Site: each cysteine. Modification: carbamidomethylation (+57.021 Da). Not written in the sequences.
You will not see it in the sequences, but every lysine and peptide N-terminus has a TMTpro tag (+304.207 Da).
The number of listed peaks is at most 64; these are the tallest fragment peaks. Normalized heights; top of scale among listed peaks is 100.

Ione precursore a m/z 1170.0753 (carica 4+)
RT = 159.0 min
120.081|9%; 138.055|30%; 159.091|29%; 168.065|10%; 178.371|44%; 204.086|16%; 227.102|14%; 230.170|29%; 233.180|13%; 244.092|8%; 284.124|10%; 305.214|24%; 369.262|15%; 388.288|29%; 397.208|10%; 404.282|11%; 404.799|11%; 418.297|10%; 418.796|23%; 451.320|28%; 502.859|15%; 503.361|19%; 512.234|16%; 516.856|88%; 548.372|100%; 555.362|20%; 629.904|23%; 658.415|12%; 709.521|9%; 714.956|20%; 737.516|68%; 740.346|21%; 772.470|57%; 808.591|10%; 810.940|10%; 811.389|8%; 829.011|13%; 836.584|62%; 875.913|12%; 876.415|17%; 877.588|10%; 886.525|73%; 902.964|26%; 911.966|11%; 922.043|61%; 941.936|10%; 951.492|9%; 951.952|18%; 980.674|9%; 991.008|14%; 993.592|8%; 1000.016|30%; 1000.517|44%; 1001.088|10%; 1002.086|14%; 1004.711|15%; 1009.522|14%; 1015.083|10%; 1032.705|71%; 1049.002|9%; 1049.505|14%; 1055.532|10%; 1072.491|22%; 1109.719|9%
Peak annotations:
451.320: y1
548.372: y2
980.674: y3
1109.719: y4
555.362: y4^2
737.516: b1
369.262: b1^2
836.584: b2
418.796: b2^2
1032.705: b4
516.856: b4^2
629.904: b6^2
658.415: b7^2
714.956: b8^2
772.470: b9^2
829.011: b10^2
886.525: b11^2
922.043: b12^2
1015.083: b13^2
709.521: a1
808.591: a2
1004.711: a4
227.102: internal PE
244.092: internal NE
284.124: internal PEG
397.208: internal PEGL
512.234: internal PEGLD
159.091: imm. W
305.214: whole tag
Putative peptide: KVPVPEGLDLDAWINEPPS(+79.97)DS(+79.97)ES(+79.97)EDEKPK (0.80)

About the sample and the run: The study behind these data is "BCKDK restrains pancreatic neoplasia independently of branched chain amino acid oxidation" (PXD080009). The sample comes from Mus musculus. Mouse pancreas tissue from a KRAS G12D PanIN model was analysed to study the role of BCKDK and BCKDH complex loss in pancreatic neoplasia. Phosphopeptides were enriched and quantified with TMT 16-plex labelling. Experimental condition: material: pancreas tissue; extract: phosphopeptide enrichment (Fe-NTA). The sample was digested using trypsin. Mass spectrometer Orbitrap Fusion Lumos, fragmentation HCD.